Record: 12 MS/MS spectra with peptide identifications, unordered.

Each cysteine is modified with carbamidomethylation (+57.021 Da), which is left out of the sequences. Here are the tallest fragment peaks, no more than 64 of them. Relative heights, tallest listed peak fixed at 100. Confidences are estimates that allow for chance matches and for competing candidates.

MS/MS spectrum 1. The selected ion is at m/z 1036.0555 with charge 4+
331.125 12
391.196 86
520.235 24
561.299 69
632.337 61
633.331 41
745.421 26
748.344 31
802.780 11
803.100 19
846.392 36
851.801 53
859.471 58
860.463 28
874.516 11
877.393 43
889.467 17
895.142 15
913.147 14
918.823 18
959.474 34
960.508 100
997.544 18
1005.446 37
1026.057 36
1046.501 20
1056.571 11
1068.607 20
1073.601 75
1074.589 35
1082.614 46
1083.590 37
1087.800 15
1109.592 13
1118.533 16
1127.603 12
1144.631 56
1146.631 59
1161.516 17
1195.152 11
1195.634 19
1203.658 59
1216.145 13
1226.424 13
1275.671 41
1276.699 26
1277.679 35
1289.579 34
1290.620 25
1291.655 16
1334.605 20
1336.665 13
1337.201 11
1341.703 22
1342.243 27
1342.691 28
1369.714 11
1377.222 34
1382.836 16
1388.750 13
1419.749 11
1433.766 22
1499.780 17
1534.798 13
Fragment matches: {"y3": 391.20, "y5": 561.30, "y6": 632.34, "y7": 745.42, "b21+++": 802.78, "b22+++": 851.80, "y8": 859.47, "y9": 960.51, "b17++": 997.54, "b18++": 1026.06, "y10-NH3": 1056.57, "y10": 1073.60, "b19++": 1082.61, "y11-NH3": 1127.60, "y11": 1144.63, "b20++": 1146.63, "b21-NH3++": 1195.15, "b21++": 1203.66, "y12": 1275.67, "b23++": 1341.70, "b24++": 1377.22, "b12": 1382.84, "y13": 1388.75, "b25++": 1433.77, "b27++": 1534.80}
ID: IYEVVRPLVSLLHLNCSGLQNFEALMALTNLAGISER
Probability correct: 0.99
Precursor mass error: +1.6 ppm; Intensity explained: 54%; Taxon: Homo sapiens

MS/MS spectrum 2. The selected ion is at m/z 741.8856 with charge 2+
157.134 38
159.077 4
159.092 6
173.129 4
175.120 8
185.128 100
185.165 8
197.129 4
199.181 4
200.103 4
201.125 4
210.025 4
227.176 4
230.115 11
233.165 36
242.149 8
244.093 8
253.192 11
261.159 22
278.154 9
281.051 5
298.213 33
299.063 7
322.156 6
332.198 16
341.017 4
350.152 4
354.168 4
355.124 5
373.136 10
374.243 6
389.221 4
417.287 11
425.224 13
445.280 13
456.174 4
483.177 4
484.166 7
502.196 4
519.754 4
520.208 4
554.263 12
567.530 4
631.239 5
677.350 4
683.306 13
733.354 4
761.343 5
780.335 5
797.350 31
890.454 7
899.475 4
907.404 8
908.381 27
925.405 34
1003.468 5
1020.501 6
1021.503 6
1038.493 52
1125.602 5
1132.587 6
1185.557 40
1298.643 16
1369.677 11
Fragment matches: {"a2": 157.13, "b2": 185.13, "LF-CO internal": 233.17, "LQ internal": 242.15, "NE internal": 244.09, "LF internal": 261.16, "y2": 278.15, "b3": 298.21, "ALF internal": 332.20, "NEE-H2O internal": 355.12, "NEE internal": 373.14, "LFL internal": 374.24, "FLQ internal": 389.22, "a4": 417.29, "y3": 425.22, "b4": 445.28, "y8++": 519.75, "y4": 554.26, "y5": 683.31, "y6-NH3": 780.34, "y6": 797.35, "y7-H2O": 907.40, "y7-NH3": 908.38, "y7": 925.41, "y8": 1038.49, "y9": 1185.56, "y10": 1298.64, "y11": 1369.68}
ID: IALFLQNEEFMK
Probability correct: 0.99
Precursor mass error: -1.5 ppm; Intensity explained: 76%; Taxon: Homo sapiens

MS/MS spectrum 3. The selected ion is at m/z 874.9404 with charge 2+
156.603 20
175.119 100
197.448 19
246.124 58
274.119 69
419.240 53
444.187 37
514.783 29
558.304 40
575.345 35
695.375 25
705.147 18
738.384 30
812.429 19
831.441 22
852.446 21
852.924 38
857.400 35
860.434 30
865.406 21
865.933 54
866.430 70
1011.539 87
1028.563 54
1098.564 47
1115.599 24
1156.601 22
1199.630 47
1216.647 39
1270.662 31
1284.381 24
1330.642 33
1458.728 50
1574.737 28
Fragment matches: {"y1": 175.12, "a2": 246.12, "b2": 274.12, "y3": 419.24, "b4-H2O": 444.19, "y9++": 514.78, "y10++": 558.30, "y4": 575.35, "y14++": 738.38, "prec-H2O++": 865.93, "prec-NH3++": 866.43, "y9-NH3": 1011.54, "y9": 1028.56, "y10-NH3": 1098.56, "y10": 1115.60, "y11-NH3": 1199.63, "y11": 1216.65, "y12-NH3": 1270.66, "b13": 1330.64, "y14-NH3": 1458.73}
ID: SWSTATSPLGGERPFR
Probability correct: 0.90
Precursor mass error: +1.2 ppm; Intensity explained: 74%; Taxon: Homo sapiens

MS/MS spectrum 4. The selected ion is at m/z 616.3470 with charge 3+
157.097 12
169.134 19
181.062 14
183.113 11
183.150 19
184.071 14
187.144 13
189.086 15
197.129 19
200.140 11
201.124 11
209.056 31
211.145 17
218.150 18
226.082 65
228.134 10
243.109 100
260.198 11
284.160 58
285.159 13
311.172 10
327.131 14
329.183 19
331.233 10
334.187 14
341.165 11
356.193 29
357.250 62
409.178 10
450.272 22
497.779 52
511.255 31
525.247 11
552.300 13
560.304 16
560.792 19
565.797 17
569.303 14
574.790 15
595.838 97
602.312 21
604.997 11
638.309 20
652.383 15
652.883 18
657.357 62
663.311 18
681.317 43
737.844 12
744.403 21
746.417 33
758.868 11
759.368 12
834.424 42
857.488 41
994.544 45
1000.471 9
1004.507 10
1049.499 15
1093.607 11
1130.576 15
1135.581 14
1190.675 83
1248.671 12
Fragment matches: {"PV-CO internal": 169.13, "LS-H2O internal": 183.11, "LP-CO internal": 183.15, "ST internal": 189.09, "PV internal": 197.13, "NL-CO internal": 200.14, "LS internal": 201.12, "LP internal": 211.15, "b2-NH3": 226.08, "NL internal": 228.13, "b2": 243.11, "y2": 260.20, "QLS-H2O internal": 311.17, "QLS internal": 329.18, "PVH internal": 334.19, "b3": 356.19, "y3": 357.25, "y8++": 497.78, "y10++": 595.84, "y11++": 652.38, "y11++ iso1": 652.88, "b6": 657.36, "y6": 744.40, "y13++": 746.42, "y7": 857.49, "y8": 994.54, "y9": 1093.61, "y10": 1190.68}
ID: NQLSTLPVHLCNLPLK
Probability correct: 0.99
Precursor mass error: +3.1 ppm; Intensity explained: 59%; Taxon: Homo sapiens

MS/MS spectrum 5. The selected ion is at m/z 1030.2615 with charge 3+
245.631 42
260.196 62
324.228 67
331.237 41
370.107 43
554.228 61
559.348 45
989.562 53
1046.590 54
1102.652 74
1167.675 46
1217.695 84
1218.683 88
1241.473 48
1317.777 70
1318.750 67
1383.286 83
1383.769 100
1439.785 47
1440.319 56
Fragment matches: {"y2": 260.20, "b3": 324.23, "y3": 331.24, "y5": 559.35, "y19++": 989.56, "y21++": 1102.65, "y23++": 1217.70, "y25++": 1317.78, "y26++": 1383.29}
ID: LPLMSLTELLNVVRPSGLLSPDAILDAIK
Probability correct: 0.90
Precursor mass error: +0.3 ppm; Intensity explained: 47%; Taxon: Homo sapiens

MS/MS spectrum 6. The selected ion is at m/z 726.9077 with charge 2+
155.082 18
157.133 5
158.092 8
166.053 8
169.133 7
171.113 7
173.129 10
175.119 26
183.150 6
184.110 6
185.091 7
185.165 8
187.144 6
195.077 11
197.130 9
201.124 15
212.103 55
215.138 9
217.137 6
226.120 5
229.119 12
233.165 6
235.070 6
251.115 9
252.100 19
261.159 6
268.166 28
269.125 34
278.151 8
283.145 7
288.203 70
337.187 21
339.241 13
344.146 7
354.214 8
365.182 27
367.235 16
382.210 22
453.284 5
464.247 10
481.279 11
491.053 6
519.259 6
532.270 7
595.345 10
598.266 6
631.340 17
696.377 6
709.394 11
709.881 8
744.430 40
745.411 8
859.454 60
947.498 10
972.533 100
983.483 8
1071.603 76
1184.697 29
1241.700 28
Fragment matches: {"PG internal": 155.08, "y1-NH3": 158.09, "GL internal": 171.11, "y1": 175.12, "a2": 184.11, "b2-NH3": 195.08, "LD-CO internal": 201.12, "b2": 212.10, "LD internal": 229.12, "b3-H2O": 251.12, "b3-NH3": 252.10, "PGL internal": 268.17, "b3": 269.13, "y2": 288.20, "VED internal": 344.15, "a4": 354.21, "b4-NH3": 365.18, "PGLV internal": 367.24, "b4": 382.21, "a5": 453.28, "b5-NH3": 464.25, "b5": 481.28, "y4": 532.27, "PGLVLD internal": 595.35, "y5": 631.34, "b7": 709.39, "y6": 744.43, "y7": 859.45, "y8": 972.53, "y9": 1071.60, "y10": 1184.70, "y11": 1241.70}
ID: NPGLVLDIVEDLR
Probability correct: 0.99
Precursor mass error: +1.7 ppm; Intensity explained: 79%; Taxon: Homo sapiens

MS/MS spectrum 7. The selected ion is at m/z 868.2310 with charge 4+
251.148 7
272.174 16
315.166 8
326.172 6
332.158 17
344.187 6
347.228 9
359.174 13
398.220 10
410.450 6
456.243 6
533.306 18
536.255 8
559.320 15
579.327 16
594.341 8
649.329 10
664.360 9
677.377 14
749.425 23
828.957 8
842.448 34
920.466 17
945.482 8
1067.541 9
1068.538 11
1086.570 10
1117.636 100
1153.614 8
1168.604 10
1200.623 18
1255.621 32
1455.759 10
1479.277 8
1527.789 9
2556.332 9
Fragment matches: {"b2": 251.15, "b3": 398.22, "PSSLA internal": 456.24, "y11++": 559.32, "y5": 579.33, "b5": 594.34, "b11++": 649.33, "b6-H2O": 677.38, "y7": 749.43, "b7": 842.45, "b9": 1086.57, "y11": 1117.64, "b21-NH3++": 1168.60, "b10": 1200.62}
ID: HIFPVTFPFNPSSLALETIQIPASLGLGFISR
Probability correct: 0.90
Precursor mass error: +4.0 ppm; Intensity explained: 53%; Taxon: Homo sapiens

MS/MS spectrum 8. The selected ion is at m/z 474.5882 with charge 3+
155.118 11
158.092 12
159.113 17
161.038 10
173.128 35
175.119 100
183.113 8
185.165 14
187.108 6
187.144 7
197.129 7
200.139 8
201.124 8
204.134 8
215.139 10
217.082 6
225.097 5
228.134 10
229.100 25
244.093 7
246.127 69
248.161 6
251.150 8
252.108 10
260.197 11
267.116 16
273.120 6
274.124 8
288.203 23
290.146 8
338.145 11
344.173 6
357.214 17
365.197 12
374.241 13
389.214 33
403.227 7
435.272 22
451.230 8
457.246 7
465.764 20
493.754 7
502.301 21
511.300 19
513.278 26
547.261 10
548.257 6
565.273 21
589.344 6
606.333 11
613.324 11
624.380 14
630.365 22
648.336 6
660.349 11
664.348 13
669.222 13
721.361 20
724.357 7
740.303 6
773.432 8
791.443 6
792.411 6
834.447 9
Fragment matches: {"y1-NH3": 158.09, "y1": 175.12, "y2-NH3": 273.12, "y2": 290.15, "b3": 338.15, "y3": 389.21, "b4": 451.23, "y4": 502.30, "b5-H2O": 547.26, "b5": 565.27, "y5-NH3": 613.32, "y5": 630.37, "b6": 664.35, "b7": 792.41}
ID: EAHLNVQQIVDR
Probability correct: 0.99
Precursor mass error: +0.3 ppm; Intensity explained: 31%; Taxon: Homo sapiens

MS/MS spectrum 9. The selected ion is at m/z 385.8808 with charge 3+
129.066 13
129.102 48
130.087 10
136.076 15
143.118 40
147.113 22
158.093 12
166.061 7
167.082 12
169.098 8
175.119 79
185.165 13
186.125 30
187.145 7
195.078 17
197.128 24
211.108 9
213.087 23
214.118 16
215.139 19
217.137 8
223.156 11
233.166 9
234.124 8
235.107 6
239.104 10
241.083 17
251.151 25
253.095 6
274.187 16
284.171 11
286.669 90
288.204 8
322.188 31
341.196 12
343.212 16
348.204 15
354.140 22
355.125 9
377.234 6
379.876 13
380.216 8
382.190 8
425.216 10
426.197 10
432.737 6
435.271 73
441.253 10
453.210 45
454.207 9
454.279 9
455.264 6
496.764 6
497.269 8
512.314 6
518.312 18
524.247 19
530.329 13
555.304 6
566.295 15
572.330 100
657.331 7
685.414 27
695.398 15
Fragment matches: {"y1-NH3": 158.09, "y1": 175.12, "NV-CO internal": 186.13, "NV internal": 214.12, "IH-CO internal": 223.16, "b2-NH3": 241.08, "IH internal": 251.15, "y4++": 286.67, "y2": 322.19, "y5++": 343.21, "b3-H2O": 354.14, "b3-NH3": 355.13, "prec-H2O+++": 379.88, "y3": 435.27, "y7-NH3++": 441.25, "b4-H2O": 453.21, "y4-NH3": 555.30, "b5-H2O": 566.30, "y4": 572.33, "y5": 685.41}
ID: QENVIHLFR
Probability correct: 0.99
Precursor mass error: +0.8 ppm; Intensity explained: 54%; Taxon: Homo sapiens

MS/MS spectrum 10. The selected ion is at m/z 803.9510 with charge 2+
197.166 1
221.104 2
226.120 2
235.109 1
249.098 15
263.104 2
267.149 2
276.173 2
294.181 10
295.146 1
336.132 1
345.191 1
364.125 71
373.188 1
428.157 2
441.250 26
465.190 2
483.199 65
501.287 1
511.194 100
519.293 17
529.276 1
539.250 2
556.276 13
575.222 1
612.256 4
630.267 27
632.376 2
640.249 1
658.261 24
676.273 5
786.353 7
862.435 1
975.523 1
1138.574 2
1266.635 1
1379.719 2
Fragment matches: {"y2-NH3": 267.15, "y5": 529.28, "b5": 632.38, "y8": 862.44, "y9": 975.52, "y10": 1138.57, "y11": 1266.64, "y12": 1379.72}
ID: KVIQYLAYVASSHK
Probability correct: 0.90
Precursor mass error: -0.3 ppm; Intensity explained: 3%; Taxon: Homo sapiens

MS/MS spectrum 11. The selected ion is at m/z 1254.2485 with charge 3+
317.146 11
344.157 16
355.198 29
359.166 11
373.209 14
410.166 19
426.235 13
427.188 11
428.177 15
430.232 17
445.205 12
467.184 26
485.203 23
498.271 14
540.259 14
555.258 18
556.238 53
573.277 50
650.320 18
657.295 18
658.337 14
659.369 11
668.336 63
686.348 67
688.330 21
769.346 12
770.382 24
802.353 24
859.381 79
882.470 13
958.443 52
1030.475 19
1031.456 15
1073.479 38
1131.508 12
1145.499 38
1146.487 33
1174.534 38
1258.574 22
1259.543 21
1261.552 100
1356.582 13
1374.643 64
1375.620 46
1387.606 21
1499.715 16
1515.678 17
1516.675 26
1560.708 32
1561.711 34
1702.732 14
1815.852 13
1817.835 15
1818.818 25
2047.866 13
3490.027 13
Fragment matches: {"QST internal": 317.15, "b3": 344.16, "y3-H2O": 355.20, "y3": 373.21, "PVTQ internal": 426.24, "b4-H2O": 427.19, "b4-NH3": 428.18, "b4": 445.21, "b5-NH3": 485.20, "b6-H2O": 555.26, "b6-NH3": 556.24, "b7-H2O": 668.34, "b7": 686.35, "y7": 802.35, "y8": 859.38, "b9": 882.47, "y9": 958.44, "y10": 1073.48, "y11": 1174.53, "y12": 1261.55, "y13": 1374.64, "y14": 1560.71, "y14 iso1": 1561.71, "y16": 1817.84}
ID: QQSTGAIPVTQACLMEDIEQWLSTDVGNDAEEPK
Probability correct: 0.90
Precursor mass error: -0.2 ppm; Intensity explained: 56%; Taxon: Homo sapiens

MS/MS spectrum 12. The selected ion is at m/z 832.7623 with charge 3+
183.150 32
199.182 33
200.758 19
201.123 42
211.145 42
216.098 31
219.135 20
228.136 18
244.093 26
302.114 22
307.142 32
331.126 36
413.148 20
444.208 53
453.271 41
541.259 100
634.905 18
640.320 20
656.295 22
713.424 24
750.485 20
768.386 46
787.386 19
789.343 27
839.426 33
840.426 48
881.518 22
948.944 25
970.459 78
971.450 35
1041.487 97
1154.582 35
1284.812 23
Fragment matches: {"PL-CO internal": 183.15, "b2": 201.12, "PL internal": 211.15, "SQ internal": 216.10, "LN internal": 228.14, "QD internal": 244.09, "DW internal": 302.11, "y2": 307.14, "SQD internal": 331.13, "b4": 444.21, "PLLE internal": 453.27, "y4": 541.26, "y6": 768.39, "y7": 839.43, "y8": 970.46, "y9": 1041.49, "y10": 1154.58}
ID: LSQDWFPLLELLAMALNPHCK
Probability correct: 0.90
Precursor mass error: -2.2 ppm; Intensity explained: 66%

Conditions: Biological source: Homo sapiens. Sample details: strain: HEK293T; material: cells; genotype: overexpression of GFP-USF2; treatment: GFP-Trap pull-down (bait GFP-USF2); extract: GFP-Trap eluate. Digestion was done with trypsin. Fragmentation by HCD; spectra measured on Orbitrap Exploris 240.